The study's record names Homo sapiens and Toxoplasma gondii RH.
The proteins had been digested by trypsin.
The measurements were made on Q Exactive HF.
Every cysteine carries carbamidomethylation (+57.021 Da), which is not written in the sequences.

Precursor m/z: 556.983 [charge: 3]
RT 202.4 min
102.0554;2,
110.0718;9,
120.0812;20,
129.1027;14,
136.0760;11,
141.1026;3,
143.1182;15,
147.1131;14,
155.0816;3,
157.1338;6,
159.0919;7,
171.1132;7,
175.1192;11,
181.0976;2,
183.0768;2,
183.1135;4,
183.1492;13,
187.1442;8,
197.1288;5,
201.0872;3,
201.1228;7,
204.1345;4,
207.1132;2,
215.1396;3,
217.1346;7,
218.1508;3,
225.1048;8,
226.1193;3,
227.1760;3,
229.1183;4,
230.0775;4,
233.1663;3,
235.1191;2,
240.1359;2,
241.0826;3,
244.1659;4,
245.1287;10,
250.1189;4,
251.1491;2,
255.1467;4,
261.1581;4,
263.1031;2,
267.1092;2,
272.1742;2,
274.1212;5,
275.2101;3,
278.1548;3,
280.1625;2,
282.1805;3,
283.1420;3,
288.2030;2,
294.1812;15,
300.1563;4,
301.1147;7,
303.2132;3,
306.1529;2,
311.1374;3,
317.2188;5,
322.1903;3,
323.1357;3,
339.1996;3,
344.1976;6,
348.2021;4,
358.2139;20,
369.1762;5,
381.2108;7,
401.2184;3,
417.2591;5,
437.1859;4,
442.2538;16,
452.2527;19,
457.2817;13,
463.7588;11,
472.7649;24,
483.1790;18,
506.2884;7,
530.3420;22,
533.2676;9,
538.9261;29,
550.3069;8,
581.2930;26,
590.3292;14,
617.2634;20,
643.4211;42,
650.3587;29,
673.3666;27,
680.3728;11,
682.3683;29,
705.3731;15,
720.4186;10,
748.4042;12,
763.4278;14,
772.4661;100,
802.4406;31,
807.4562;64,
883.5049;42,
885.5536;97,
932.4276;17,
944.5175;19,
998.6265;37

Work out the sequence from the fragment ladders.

The precursor has m/z 556.983 and charge 3+, which gives a neutral mass of 1667.927 Da.

y-ion series, C-terminus onward, starting at 19.018 (water plus a proton):
y1 147.1131: +128.0953 = K
y2 303.2132: +156.1001 = R
y3 417.2591: +114.0459 = N
y4 530.3420: +113.0829 = L/I
y5 643.4211: +113.0791 = L/I
y6 772.4661: +129.0450 = E
y7 885.5536: +113.0875 = L/I
y8 998.6265: +113.0729 = L/I
Taking the last y ion from MH+ leaves 670.31 = an unresolved gap

b series, N-terminal end first, starting from the mass of a proton (1.007):
b2 171.1132: +170.1059 = a gap consistent with A + V, or G + L/I
b3 300.1563: +129.0431 = E

b 300.1563 plus y 998.6265 differs from the neutral mass plus two protons by 371.16 = an unresolved gap

Together the steps give [170.1059]E[371.16]LLELLNRK, with each open stretch written as its mass. Each L may be isoleucine.

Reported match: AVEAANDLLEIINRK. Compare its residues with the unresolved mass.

- AV: calculated 170.106, observed 170.1059
- AAND: calculated 371.144, observed 371.16
The peptide's calculated mass is 1667.921 Da.

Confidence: high
What each peak is:
y1 147.1131
y2 303.2132
y3 417.2591
y4 530.3420
y5 643.4211
y6 772.4661
y7 885.5536
y8 998.6265
b2 171.1132
b3 300.1563
y1-H2O 129.1027
a2 143.1182
int(AND) 301.1147
E immonium 102.0554